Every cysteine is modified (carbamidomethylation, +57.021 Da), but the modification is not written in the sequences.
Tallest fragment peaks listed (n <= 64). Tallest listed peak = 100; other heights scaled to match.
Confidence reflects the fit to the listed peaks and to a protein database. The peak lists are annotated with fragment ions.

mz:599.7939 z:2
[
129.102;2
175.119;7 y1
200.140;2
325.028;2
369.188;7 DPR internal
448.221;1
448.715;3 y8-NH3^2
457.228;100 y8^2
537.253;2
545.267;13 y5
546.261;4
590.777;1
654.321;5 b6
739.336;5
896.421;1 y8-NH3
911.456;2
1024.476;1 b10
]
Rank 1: VADPRDPASDR (good)
Molecular formula: C48H79N17O19; Error: -0.5 ppm; Share of listed intensity explained: 86%; Order not fixed by the main ion series: V1-D3, P4-D6, P7-D10

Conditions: Cleavage enzyme: trypsin. Note that fragmentation was by HCD.